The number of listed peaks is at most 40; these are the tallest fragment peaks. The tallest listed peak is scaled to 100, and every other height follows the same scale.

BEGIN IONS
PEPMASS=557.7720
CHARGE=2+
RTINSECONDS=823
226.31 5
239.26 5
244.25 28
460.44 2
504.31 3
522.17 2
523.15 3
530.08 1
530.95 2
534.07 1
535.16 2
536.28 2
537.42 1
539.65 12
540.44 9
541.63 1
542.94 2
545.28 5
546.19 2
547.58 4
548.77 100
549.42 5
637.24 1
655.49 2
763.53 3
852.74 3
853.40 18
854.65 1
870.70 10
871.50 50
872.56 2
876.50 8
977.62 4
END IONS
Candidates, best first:
* HTLSSQ(+0.98)TDPK, high, 95%
Modifications: deamidation on Q6
Molecular formula: C46H75N13O19
Monoisotopic mass: 1113.5302 Da
Precursor error: -0.7 ppm
Intensity explained: 76%
Bonds covered: 5 of 9
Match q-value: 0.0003
Residues whose order the peaks leave open: S4-Q6, T7-D8, P9-K10
Fragment assignments: 226.31 = y_2-H2O, 239.26 = b_2, 244.25 = y_2, 460.44 = y_4, 548.77 = prec-H2O 2+, 655.49 = b_6, 763.53 = y_7, 853.40 = b_8-H2O, 871.50 = b_8, 872.56 = b_8 13C, 876.50 = y_8, 977.62 = y_9

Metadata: The sample was sourced from Verticillium longisporum. Supernatant proteins precipitated with TCA/acetone, separated by 12% SDS-PAGE, lanes cut into ten slices, in-gel trypsin digestion; C18 PepMap nano-LC with LTQ Velos Pro MS/MS; Proteome Discoverer Sequest/Mascot search, spectral counting. Proteolysis: trypsin. MS2 spectra: CID, acquired on LTQ Orbitrap Velos. Expect fragment mass errors of up to 0.5 m/z.